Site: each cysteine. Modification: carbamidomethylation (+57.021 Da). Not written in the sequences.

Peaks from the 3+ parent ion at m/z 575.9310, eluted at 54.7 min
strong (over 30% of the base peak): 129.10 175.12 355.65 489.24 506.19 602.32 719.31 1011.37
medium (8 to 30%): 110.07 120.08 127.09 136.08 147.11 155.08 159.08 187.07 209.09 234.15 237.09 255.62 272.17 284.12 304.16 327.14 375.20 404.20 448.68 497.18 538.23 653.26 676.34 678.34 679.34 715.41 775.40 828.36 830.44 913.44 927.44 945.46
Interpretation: ERDHDGADDLLNAER
Conf.: very strong
Error: -0.1 ppm; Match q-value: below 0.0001; Stretches of unproven order: E1-H4
Ions assigned: imm(H) at 110.07, int(AD-CO) at 159.08, y1 at 175.12, int(AD) at 187.07, y2 at 304.16, b5++ at 327.14, b6++ at 355.65, y3 at 375.20, b8++ at 448.68, y4 at 489.24, b9-H2O++ at 497.18, b9++ at 506.19, b4 at 538.23, y5 at 602.32, b5 at 653.26, y6 at 715.41, y7 at 830.44, y8 at 945.46, b9 at 1011.37

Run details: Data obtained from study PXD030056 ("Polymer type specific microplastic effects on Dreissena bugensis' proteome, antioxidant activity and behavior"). The biological source of the sample is Dreissena rostriformis bugensis. Conditions of this sample: material: digestive gland. Protein cleavage by trypsin. What were the spectra measured on? Q Exactive HF-X.